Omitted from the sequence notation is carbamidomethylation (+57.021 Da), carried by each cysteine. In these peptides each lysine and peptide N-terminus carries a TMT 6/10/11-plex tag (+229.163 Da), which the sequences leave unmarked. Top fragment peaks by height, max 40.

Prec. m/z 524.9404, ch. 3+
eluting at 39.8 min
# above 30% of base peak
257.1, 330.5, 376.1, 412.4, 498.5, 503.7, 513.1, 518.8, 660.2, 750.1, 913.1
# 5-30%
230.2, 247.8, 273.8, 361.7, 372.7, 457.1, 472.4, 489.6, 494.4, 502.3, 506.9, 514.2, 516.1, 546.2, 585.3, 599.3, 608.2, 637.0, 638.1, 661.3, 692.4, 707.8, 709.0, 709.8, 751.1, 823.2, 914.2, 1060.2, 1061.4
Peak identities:
376.1 → y1
513.1 → y2
257.1 → y2++
660.2 → y3
330.5 → y3++
823.2 → y4
412.4 → y4++
637.0 → b3
750.1 → b4
913.1 → b5
457.1 → b5++
1060.2 → b6
599.3 → b7++
518.8 → prec-H2O+++
514.2 → y2 iso1
638.1 → b3 iso1
661.3 → y3 iso1
751.1 → b4 iso1
914.2 → b5 iso1
Possible peptides:
#1 SCCIYFHK (98%)
PTMs: only the fixed ones | Mass error: -0.0 ppm | Share of listed intensity explained: 64% | Cleavages seen: 5 of 7 | Protein: E3 ubiquitin-protein ligase DZIP3 (Dzip3, Q7TPV2) | Protein's organism: Mus musculus | Precursor neutral mass: 1571.799 Da

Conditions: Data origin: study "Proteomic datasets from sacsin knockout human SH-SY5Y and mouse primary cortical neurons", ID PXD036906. In terms of species, the sample is from Mus musculus. Peptides were produced with trypsin as the protease. Fragmentation: CID. MS2 resolution: low (0.5 m/z tolerance).